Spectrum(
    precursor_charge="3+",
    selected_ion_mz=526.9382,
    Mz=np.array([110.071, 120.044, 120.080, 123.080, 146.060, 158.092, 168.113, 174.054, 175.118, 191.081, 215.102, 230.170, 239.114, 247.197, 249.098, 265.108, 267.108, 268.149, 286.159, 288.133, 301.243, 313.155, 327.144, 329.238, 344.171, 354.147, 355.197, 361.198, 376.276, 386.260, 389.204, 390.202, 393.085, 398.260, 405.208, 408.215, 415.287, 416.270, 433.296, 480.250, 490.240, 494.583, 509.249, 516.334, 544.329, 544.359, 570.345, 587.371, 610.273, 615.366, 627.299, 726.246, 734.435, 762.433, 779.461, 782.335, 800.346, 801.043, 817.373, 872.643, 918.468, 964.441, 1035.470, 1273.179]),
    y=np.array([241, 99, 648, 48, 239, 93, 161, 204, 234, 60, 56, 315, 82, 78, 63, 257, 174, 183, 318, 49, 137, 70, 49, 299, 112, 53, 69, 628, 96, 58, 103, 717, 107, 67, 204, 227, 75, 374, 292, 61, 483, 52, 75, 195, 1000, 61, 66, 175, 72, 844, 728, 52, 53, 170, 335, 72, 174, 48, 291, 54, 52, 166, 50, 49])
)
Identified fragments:
y1 175.118
y2 361.198
y3 490.240
y4 627.299
y5 817.373
y6 964.441
y7 1035.470
b1 329.238
b2 416.270
b3 544.329
b4 615.366
b5 762.433
y1-NH3 158.092
y2-NH3 344.171
y4-NH3 610.273
y5-NH3 800.346
b2-H2O 398.260
a1 301.243
a3 516.334
a4 587.371
a5 734.435
int HE-CO 239.114
int HE-H2O 249.098
int HE 267.108
immonium H 110.071
immonium F 120.080
intact tag 230.170
Proposed peptides: {"[+229.1629]-VSQAFW[+3.9949]HEWR": "probable"}
Chemical formula: C71[13C]4H104N19[15N]O18
Calculated mass: 1577.7942 Da
Intensity explained: 62%
Order taken from the database: none

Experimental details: The protein sample was treated with trypsin for digestion. Source instrument: Orbitrap Fusion Lumos.